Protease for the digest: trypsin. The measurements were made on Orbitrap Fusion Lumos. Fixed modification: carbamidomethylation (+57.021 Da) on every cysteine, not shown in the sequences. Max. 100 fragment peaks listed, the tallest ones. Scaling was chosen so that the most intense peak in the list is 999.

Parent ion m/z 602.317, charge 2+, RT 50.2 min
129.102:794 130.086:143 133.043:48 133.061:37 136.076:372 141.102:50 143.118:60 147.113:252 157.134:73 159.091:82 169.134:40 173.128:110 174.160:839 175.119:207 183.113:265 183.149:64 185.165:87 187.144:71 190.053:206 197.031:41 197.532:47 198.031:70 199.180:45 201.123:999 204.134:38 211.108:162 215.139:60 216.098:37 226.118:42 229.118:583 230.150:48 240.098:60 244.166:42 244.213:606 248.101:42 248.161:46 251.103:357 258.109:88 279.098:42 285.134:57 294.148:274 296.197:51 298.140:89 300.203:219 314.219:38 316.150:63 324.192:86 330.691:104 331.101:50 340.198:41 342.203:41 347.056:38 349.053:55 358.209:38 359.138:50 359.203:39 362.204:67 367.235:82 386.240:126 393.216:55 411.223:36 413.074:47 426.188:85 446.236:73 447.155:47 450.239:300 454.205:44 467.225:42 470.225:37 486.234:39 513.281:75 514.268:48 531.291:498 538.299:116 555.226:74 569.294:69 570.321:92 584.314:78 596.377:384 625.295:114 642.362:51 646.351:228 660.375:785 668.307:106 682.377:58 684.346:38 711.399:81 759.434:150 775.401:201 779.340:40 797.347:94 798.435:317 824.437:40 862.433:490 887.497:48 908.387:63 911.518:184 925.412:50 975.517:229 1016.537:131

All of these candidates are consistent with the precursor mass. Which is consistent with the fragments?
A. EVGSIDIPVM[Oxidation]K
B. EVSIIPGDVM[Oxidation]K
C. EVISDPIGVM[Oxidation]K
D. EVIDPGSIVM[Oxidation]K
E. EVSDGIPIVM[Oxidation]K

Candidate C.

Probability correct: 99%
Assigned peaks: 129.102 y1-H2O, 130.086 y1-NH3, 147.113 y1, 201.123 a2, 211.108 b2-H2O, 229.118 b2, 230.150 y2-CH4SO, 294.148 y2, 298.140 int. ISD-H2O, 316.150 int. ISD, 324.192 b3-H2O, 330.691 y6²⁺, 342.203 b3, 367.235 int. PIGV, 386.240 y4-CH4SO, 393.216 y3, 411.223 b4-H2O, 450.239 y4, 514.268 int. PIGVM[Oxidation], 570.321 prec-CH4SO²⁺, 596.377 y6-CH4SO, 660.375 y6, 711.399 y7-CH4SO, 775.401 y7, 798.435 y8-CH4SO, 862.433 y8, 911.518 y9-CH4SO, 975.517 y9